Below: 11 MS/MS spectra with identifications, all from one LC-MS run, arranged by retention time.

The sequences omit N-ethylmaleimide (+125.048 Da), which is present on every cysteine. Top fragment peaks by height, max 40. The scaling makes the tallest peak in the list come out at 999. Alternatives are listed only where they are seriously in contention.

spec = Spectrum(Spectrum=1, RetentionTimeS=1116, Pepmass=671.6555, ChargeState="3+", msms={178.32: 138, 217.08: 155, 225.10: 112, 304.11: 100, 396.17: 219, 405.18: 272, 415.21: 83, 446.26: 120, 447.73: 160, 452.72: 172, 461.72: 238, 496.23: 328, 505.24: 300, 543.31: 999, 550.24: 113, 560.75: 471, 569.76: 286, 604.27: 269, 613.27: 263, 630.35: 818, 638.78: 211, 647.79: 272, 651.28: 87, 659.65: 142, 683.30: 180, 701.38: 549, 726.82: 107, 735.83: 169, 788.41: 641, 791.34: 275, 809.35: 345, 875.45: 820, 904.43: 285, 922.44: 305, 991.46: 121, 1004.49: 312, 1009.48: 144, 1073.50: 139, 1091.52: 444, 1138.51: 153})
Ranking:
  SHTHSTGTISESSASPPTTK, probability 99%
PTMs: none | Elemental formula: C82H133N25O34 | Monoisotopic mass: 2011.9447 Da | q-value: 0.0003 | Measured neutral mass: 2011.945 Da
Marked peaks:
217.08: int(SE)
225.10: b2
304.11: int(SES)
396.17: b8-H2O++
405.18: b8++
446.26: y4
452.72: b9-H2O++
461.72: b9++
496.23: b10-H2O++
505.24: b10++
543.31: y5
550.24: b5
560.75: b11-H2O++
569.76: b11++
604.27: b12-H2O++
613.27: b12++
630.35: y6
647.79: b13-H2O++
651.28: b6
683.30: b14-H2O++
701.38: y7
726.82: b15-H2O++
735.83: b15++
788.41: y8
791.34: b8-H2O
809.35: b8
875.45: y9
904.43: b9-H2O
922.44: b9
991.46: b10-H2O
1004.49: y10
1009.48: b10
1073.50: y11-H2O
1091.52: y11
1138.51: b11

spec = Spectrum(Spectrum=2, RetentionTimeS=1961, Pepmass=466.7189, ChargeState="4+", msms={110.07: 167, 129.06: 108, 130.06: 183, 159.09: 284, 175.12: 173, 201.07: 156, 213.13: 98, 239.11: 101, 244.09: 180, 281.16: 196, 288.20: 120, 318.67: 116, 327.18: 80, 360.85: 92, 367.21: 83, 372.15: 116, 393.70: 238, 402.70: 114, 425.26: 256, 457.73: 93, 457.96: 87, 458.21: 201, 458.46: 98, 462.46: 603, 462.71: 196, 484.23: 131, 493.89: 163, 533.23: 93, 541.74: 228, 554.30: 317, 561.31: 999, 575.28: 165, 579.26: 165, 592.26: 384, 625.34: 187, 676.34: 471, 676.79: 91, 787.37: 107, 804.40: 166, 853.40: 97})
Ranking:
  KTHQWTDNCAEHLR, probability 99%
PTMs: only the fixed ones | Elemental formula: C79H118N26O25S | Monoisotopic mass: 1862.8482 Da | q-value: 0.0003 | Measured neutral mass: 1862.846 Da
Marked peaks:
110.07: imm H
159.09: imm W
175.12: y1
213.13: y3++
239.11: int(TH)
288.20: y2
367.21: b3
425.26: y3
462.46: prec-NH3++++
462.71: prec-NH3++++ M+1
484.23: y7++
533.23: y8-NH3++
541.74: y8++
554.30: y4
579.26: y13+++
592.26: y9++
625.34: y5
676.79: y10-NH3++
853.40: y6

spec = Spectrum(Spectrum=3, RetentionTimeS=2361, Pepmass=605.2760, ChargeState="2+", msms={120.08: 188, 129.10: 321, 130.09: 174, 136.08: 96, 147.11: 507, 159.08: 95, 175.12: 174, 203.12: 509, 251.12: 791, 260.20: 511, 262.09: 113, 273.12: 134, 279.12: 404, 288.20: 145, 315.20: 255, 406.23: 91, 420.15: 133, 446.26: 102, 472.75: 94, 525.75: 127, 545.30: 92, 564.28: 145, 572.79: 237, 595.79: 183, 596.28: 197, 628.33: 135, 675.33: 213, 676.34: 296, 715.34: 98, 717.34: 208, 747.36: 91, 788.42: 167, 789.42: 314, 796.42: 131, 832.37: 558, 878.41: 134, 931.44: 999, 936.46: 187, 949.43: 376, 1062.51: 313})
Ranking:
  FMVDGDETPAK, probability 99%
PTMs: none | Elemental formula: C52H80N12O19S | Monoisotopic mass: 1208.5383 Da | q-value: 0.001 | Measured neutral mass: 1208.537 Da
Marked peaks:
120.08: imm F
129.10: y1-H2O
130.09: y1-NH3
147.11: y1
251.12: a2
279.12: b2
315.20: y3
545.30: y5
596.28: prec-H2O++
717.34: y7
832.37: y8
931.44: y9

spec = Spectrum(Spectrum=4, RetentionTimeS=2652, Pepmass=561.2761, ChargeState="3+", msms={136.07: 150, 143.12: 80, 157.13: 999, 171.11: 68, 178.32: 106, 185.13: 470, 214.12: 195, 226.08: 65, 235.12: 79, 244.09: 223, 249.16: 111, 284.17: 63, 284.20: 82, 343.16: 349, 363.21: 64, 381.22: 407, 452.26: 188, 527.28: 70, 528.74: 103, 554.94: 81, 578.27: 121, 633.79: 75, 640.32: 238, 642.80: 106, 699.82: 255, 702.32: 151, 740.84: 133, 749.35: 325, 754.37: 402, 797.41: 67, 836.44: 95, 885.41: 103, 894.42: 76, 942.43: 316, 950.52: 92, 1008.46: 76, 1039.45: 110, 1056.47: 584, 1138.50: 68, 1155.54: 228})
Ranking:
  AIVNEVNGMNGMAPHK, probability 99%
PTMs: none | Elemental formula: C70H116N22O22S2 | Monoisotopic mass: 1680.8076 Da | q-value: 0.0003 | Measured neutral mass: 1680.806 Da
Marked peaks:
157.13: a2
185.13: b2
214.12: int(VN)
226.08: int(NE-H2O)
235.12: int(PH)
244.09: int(NE)
284.17: y2
284.20: b3
343.16: int(VNE)
363.21: y3-H2O
381.22: y3
452.26: y4
527.28: b5
528.74: y10++
578.27: y11++
633.79: y12-H2O++
640.32: y6
642.80: y12++
699.82: y13++
740.84: y14-NH3++
749.35: y14++
754.37: y7
797.41: b8
885.41: y8
942.43: y9
1039.45: y10-NH3
1056.47: y10
1138.50: y11-NH3
1155.54: y11

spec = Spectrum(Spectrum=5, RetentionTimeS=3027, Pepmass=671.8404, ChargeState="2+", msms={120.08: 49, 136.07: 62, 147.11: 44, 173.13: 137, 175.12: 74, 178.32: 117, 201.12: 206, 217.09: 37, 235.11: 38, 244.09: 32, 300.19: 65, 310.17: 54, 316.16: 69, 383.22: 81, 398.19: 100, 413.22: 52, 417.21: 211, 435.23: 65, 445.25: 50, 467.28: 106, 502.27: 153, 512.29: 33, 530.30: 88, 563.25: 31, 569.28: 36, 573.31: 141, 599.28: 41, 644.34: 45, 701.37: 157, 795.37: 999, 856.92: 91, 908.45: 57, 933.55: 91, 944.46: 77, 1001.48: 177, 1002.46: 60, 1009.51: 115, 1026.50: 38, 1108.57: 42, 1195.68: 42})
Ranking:
  FSVTIPEADAHR, probability 99%
PTMs: none | Elemental formula: C59H91N17O19 | Monoisotopic mass: 1341.6677 Da | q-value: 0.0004 | Measured neutral mass: 1341.666 Da
Marked peaks:
120.08: imm F
173.13: int(VT-CO)
175.12: y1
201.12: int(VT)
217.09: b2-H2O
235.11: b2
316.16: b3-H2O
383.22: y3
398.19: y7++
417.21: b4-H2O
435.23: b4
530.30: b5-H2O
569.28: y5
795.37: y7
908.45: y8
1009.51: y9
1108.57: y10

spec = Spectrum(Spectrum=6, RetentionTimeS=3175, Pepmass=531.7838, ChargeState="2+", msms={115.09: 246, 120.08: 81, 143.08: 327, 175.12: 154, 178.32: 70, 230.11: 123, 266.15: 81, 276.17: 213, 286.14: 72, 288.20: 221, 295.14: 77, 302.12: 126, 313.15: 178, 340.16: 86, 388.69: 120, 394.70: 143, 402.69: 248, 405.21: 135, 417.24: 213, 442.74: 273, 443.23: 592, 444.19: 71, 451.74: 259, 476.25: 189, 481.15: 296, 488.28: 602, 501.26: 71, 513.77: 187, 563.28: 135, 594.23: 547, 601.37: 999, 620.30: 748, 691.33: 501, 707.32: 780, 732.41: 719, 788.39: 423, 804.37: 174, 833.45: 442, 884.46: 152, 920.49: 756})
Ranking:
  AASTMLAELR, probability 99%
PTMs: none | Elemental formula: C44H79N13O15S | Monoisotopic mass: 1061.5539 Da | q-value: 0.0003 | Measured neutral mass: 1061.553 Da
Marked peaks:
115.09: a2
143.08: b2
175.12: y1
230.11: b3
288.20: y2
313.15: b4-H2O
417.24: y3
444.19: b5-H2O
451.74: y8-H2O++
488.28: y4
601.37: y5
732.41: y6
833.45: y7
920.49: y8
Likely co-fragmented peptide: DCHLIPPAGSAETR (3+, m/z 531.26): y2 276.17, y3 405.21, y4 476.25, b3 481.15, y5 563.28, b4 594.23, y6 620.30, y7 691.33, b5 707.32, y8 788.39, b6 804.37

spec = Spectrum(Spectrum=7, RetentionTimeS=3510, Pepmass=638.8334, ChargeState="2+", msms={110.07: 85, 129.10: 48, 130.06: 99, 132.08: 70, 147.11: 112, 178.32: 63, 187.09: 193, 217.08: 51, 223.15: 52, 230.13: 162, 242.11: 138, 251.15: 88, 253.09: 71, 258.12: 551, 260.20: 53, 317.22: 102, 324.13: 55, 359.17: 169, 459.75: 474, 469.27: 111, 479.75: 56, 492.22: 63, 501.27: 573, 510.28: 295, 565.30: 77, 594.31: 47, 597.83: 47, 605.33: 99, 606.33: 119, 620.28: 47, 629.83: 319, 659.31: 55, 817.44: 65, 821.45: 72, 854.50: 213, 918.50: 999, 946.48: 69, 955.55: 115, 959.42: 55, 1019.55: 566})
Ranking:
  AWTPTM[+15.9949]EALLK, probability 99%
PTMs: oxidation on M6 | Elemental formula: C58H93N13O17S | Monoisotopic mass: 1275.6533 Da | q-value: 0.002 | Measured neutral mass: 1275.652 Da
Marked peaks:
129.10: y1-H2O
147.11: y1
230.13: a2
258.12: b2
260.20: y2
359.17: b3
459.75: y8++
501.27: y9-H2O++
510.28: y9++
594.31: y10-H2O++
629.83: prec-H2O++
659.31: int(PTM[+15.9949]EAL)
821.45: y7
854.50: y8-CH4SO
918.50: y8
955.55: y9-CH4SO
1019.55: y9

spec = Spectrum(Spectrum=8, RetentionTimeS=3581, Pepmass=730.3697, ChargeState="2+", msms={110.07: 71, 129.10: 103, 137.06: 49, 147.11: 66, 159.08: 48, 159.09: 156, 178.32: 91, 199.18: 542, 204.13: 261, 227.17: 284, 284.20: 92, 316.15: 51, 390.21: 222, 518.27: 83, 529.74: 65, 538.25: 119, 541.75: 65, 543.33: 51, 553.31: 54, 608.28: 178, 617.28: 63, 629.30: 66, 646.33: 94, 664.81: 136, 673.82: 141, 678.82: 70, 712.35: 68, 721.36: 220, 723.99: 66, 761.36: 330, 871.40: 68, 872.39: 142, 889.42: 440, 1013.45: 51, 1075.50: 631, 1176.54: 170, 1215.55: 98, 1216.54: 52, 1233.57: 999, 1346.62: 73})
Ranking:
  LLGTWQDQQWGK, probability 99%
PTMs: none | Elemental formula: C67H98N18O19 | Monoisotopic mass: 1458.7256 Da | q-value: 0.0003 | Measured neutral mass: 1458.725 Da
Marked peaks:
129.10: y1-H2O
147.11: y1
159.08: int(GT)
159.09: imm W
199.18: a2
204.13: y2
227.17: b2
284.20: b3
390.21: y3
518.27: y4
529.74: y8-NH3++
538.25: y8++
553.31: b5-H2O
608.28: y10-H2O++
617.28: y10++
629.30: y5-NH3
646.33: y5
664.81: y11-H2O++
673.82: y11++
721.36: prec-H2O++
761.36: y6
871.40: y7-H2O
872.39: y7-NH3
889.42: y7
1075.50: y8
1176.54: y9
1215.55: y10-H2O
1216.54: y10-NH3
1233.57: y10

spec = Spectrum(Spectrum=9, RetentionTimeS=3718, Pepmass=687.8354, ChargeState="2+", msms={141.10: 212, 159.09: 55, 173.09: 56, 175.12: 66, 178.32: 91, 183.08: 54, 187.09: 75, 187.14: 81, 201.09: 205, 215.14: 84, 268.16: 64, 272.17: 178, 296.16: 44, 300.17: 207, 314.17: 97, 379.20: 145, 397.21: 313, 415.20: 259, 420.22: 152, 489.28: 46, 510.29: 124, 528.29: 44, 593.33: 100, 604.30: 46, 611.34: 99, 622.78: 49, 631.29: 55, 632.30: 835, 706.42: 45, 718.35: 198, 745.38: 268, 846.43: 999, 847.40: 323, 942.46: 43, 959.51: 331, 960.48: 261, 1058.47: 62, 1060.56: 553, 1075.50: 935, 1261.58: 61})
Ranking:
  LWDLENDNSLR, probability 99%
PTMs: none | Elemental formula: C59H91N17O21 | Monoisotopic mass: 1373.6575 Da | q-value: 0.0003 | Measured neutral mass: 1373.656 Da
Marked peaks:
159.09: imm W
175.12: y1
272.17: a2
300.17: b2
415.20: b3
489.28: y4
528.29: b4
604.30: y5
622.78: y10-NH3++
631.29: y10++
718.35: y6
847.40: y7
942.46: y8-H2O
960.48: y8
1058.47: y9-NH3
1075.50: y9
1261.58: y10
Likely co-fragmented peptide: EAITITLPDGSTR (2+, m/z 687.37): b2 201.09, b3 314.17, y4 420.22, y6 632.30, y7 745.38, y8 846.43, y9 959.51, y10 1060.56

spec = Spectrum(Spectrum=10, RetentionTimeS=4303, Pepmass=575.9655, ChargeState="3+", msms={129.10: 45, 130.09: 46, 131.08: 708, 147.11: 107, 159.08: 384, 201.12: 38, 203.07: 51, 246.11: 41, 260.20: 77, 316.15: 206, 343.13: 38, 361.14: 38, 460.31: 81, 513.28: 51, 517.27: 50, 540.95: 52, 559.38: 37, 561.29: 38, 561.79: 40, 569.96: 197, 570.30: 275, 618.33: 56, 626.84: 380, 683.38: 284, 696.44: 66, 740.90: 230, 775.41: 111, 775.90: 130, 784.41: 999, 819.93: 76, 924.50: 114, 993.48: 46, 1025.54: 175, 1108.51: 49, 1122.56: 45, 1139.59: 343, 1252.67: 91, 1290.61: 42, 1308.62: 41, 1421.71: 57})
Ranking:
  SASDLLNTCHVSIIK, probability 99%
PTMs: only the fixed ones | Elemental formula: C74H124N20O25S | Monoisotopic mass: 1724.8767 Da | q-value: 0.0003 | Measured neutral mass: 1724.875 Da
Marked peaks:
129.10: y1-H2O
130.09: y1-NH3
131.08: a2
147.11: y1
159.08: b2
201.12: int(SI)
203.07: int(SD)
246.11: b3
260.20: y2
316.15: int(SDL)
343.13: b4-H2O
361.14: b4
460.31: y4
513.28: y8++
559.38: y5
561.29: y9-H2O++
561.79: y9-NH3++
569.96: prec-H2O+++
570.30: y9++
618.33: y10-NH3++
626.84: y10++
683.38: y11++
696.44: y6
740.90: y12++
775.41: y13-H2O++
775.90: y13-NH3++
784.41: y13++
819.93: y14++
924.50: y7
1025.54: y8
1122.56: y9-NH3
1139.59: y9
1252.67: y10

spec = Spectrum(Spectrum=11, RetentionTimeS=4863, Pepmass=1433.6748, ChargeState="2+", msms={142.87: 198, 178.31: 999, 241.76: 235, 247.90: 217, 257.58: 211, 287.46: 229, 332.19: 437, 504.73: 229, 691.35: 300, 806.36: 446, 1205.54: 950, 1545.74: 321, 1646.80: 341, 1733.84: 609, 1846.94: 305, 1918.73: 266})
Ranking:
  VQSETSMQELSTLNLGDNIDMEVANK, probability 90%
PTMs: none | Elemental formula: C117H196N32O47S2 | Monoisotopic mass: 2865.3372 Da | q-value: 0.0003 | Measured neutral mass: 2865.335 Da
Marked peaks:
332.19: y3
691.35: y6
806.36: y7
1205.54: y11
1545.74: y14
1646.80: y15
1733.84: y16
1846.94: y17

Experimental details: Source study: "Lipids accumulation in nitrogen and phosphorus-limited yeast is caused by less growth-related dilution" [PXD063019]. Organisms in this study: Yarrowia lipolytica and Rhodotorula toruloides. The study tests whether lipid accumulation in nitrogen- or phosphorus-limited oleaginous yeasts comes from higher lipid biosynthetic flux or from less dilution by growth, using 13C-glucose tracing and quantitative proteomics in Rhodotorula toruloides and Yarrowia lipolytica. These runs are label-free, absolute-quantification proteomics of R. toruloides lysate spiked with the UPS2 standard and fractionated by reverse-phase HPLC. Experimental condition: strain: IFO0880; material: cells; method: label-free data-dependent acquisition, Orbitrap Fusion Lumos. The digesting enzyme was trypsin. Fragmentation = HCD.